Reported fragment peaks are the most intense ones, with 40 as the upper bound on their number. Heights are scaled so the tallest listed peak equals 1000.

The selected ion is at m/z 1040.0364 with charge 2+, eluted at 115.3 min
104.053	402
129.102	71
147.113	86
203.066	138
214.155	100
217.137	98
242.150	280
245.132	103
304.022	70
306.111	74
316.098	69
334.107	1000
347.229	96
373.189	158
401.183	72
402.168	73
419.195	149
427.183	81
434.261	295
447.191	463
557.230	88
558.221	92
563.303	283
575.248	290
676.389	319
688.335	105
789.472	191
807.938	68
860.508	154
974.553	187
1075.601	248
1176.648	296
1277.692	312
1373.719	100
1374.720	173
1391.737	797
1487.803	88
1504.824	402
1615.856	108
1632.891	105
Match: SDMLQINTTTNALLESSLK 99%
Mods: none | Precursor mass error: +0.8 ppm | Matched intensity: 95% | Bonds covered: 16 of 18 | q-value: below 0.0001 | From protein: MotA/TolQ/ExbB proton channel domain-containing protein (HCBAA847_1200, A0AAI8MNA7) | Location: 142-160 | Neutral mass: 2078.058 Da
Peak labels: 334.11 b3+, 1391.74 y13+, 447.19 b4+, 104.05 imm M, 1504.82 y14+, 676.39 y6+, 1277.69 y12+, 1176.65 y11+, 434.26 y4+, 575.25 b5+, 563.30 y5+, 242.15 int LQ, 1075.60 y10+, 789.47 y7+, 974.55 y9+, 1374.72 y13-NH3+, 373.19 int MLQ, 860.51 y8+, 419.20 a4+, 203.07 b2+, 1615.86 y15-NH3+, 1632.89 y15+, 688.34 b6+, 245.13 int ML, 1373.72 y13-H2O+, 214.16 int LQ-CO, 217.14 int ML-CO, 347.23 y3+, 558.22 b5-NH3+, 1487.80 y14-NH3+, 147.11 y1+, 306.11 a3+, 129.10 y1-H2O+, 316.10 b3-H2O+, 807.94 y15-H2O++

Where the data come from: Derived from Helicobacter cinaedi CCUG 18818 = ATCC BAA-847. Recorded for this sample: strain: ATCC BAA-847. The digest was prepared with trypsin. The mass spectrometer was Q Exactive HF.